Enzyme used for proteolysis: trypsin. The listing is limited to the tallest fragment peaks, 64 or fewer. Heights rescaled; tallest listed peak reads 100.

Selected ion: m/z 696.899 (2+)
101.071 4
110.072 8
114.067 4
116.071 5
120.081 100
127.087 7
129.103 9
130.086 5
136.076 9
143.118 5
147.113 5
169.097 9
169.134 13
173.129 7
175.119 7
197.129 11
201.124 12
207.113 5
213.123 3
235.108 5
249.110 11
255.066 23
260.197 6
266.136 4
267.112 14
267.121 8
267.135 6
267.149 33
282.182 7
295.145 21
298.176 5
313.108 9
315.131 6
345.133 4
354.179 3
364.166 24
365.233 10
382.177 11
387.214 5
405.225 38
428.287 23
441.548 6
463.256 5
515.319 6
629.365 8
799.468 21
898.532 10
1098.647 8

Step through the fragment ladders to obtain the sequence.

Given a precursor m/z of 696.899 and a charge of 2+, the neutral mass equals 1391.783 Da.

Beginning at water plus a proton (19.018), read the y ions from the C-terminus:
y1 147.113: +128.095 = K
y2 260.197: +113.084 = L/I
y4 428.287: +168.090 = maybe A + P; order not shown
y5 515.319: +87.032 = S
y6 629.365: +114.046 = N
y8 799.468: +170.103 = maybe A + V, or G + L/I; order not shown
y9 898.532: +99.064 = V
y11 1098.647: +200.115 = maybe L/I + S, or T + V; order not shown
Spacing between the final y ion and MH+: 294.14 = a mass that would fit F + F

In the b series, reading runs from the N-terminus and begins at a proton (1.007):
b2 295.145: +294.138 = a mass that would fit F + F
b3 382.177: +87.032 = S

Across the two ladders, b 382.177 to the complement of y 898.532: 113.09 = L/I

Reading, N- to C-terminus: [294.138]SLV[170.103]NS[168.090]LK (unresolved stretches are given as masses). Read L as L or I.

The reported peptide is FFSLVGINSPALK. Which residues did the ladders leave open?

- FF: calculated 294.137, observed 294.138
- GI: calculated 170.106, observed 170.103
- PA: calculated 168.090, observed 168.090
The peptide's calculated mass is 1391.781 Da.

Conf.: 0.99
Marked peaks:
m/z 120.081: F immonium
m/z 129.103: y1-H2O
m/z 130.086: y1-NH3
m/z 147.113: y1
m/z 169.097: internal-PA
m/z 173.129: internal-SL-CO
m/z 201.124: internal-SL
m/z 207.113: internal-FS-CO
m/z 235.108: internal-FS
m/z 260.197: y2
m/z 267.149: a2
m/z 282.182: internal-PAL
m/z 295.145: b2
m/z 354.179: a3
m/z 364.166: b3-H2O
m/z 382.177: b3
m/z 428.287: y4
m/z 515.319: y5
m/z 629.365: y6
m/z 799.468: y8
m/z 898.532: y9
m/z 1098.647: y11